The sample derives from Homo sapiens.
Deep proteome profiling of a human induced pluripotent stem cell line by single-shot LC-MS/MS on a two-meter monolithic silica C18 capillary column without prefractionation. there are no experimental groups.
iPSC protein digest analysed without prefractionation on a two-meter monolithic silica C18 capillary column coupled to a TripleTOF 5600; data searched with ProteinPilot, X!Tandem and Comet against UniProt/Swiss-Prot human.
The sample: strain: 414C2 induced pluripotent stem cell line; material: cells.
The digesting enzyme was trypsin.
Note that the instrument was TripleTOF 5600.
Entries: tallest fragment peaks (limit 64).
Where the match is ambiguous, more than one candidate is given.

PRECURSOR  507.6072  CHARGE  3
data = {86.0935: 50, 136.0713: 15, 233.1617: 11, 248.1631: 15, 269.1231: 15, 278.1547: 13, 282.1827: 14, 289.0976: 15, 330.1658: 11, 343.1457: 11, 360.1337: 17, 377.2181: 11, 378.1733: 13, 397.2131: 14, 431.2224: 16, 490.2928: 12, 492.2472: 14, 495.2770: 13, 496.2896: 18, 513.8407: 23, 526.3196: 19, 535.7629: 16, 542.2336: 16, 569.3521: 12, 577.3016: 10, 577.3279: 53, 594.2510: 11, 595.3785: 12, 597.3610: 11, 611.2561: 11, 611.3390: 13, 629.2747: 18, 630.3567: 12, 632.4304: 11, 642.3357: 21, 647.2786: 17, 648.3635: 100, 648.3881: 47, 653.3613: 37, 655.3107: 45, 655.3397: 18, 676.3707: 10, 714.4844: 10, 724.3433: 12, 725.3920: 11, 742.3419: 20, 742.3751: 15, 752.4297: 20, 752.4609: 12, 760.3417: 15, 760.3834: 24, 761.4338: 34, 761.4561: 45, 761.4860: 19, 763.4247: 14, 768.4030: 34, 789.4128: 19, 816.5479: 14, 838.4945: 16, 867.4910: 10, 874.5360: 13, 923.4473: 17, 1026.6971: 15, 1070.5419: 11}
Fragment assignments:
| m/z | ion |
|---|---|
| 648.3635 | y6 |
| 577.3279 | y5 |
| 761.4338 | y7 |
| 760.3834 | b8 |
| 629.2747 | b7-H2O |
| 647.2786 | b7 |
| 360.1337 | b4 |
| 542.2336 | b6-H2O |
| 248.1631 | y2 |
| 289.0976 | b3 |
| 742.3751 | b8-H2O |
| 874.5360 | y8 |
| 630.3567 | y6-H2O |
| 490.2928 | y4 |
| 725.3920 | y14^2+ |
Likeliest peptide: AGC(+57.02)AVTSLLASELTK
P(correct): 0.99
Precursor mass error: +5.4 ppm | Explained intensity: 30% | Backbone bonds with an ion: 9 of 14 | Protein: Protein diaphanous homolog 1 (DIAPH1, O60610) | Taxon: Homo sapiens | Precursor neutral mass: 1519.800 Da | Residues the ladder does not order: G2-C3, V5-S7, E12-L13, T14-K15